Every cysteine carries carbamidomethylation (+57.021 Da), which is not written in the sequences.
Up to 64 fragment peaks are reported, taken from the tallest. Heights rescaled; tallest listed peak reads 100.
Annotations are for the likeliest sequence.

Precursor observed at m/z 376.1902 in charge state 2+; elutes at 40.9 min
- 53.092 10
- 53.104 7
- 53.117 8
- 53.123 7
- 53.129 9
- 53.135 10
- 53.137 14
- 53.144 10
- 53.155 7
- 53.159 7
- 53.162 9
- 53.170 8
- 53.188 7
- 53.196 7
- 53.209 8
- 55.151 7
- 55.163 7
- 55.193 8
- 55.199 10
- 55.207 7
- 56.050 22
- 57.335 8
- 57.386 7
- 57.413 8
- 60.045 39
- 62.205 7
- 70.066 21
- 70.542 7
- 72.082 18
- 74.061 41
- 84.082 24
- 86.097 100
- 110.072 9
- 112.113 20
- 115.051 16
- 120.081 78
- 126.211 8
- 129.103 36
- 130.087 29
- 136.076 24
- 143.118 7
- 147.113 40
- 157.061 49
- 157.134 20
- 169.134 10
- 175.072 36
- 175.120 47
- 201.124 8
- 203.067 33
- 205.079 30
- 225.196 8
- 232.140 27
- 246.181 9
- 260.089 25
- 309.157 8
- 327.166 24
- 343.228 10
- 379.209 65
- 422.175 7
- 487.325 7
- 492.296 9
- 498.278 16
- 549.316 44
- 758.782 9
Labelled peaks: 60.045: a1; 86.097: immonium L/I; 120.081: immonium F; 175.072: a2; 175.120: y1; 203.067: b2; 232.140: y2; 260.089: b3; 379.209: y3; 492.296: y4; 549.316: y5
Candidate sequences:
1. SDGLFGR, 0.99
Elemental formula: C32H50N10O11
Monoisotopic mass: 750.3661 Da
Matched intensity: 41%
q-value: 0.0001
Observed mass: 750.366 Da
Order not fixed by the main ion series: S1-D2

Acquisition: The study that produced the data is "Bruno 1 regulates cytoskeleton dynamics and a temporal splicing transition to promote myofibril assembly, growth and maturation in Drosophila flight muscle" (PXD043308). Source organism: Drosophila melanogaster. Recorded for this sample: material: flight muscle. Enzymatic digestion was performed using trypsin. How were the spectra acquired? On Q Exactive HF, using HCD.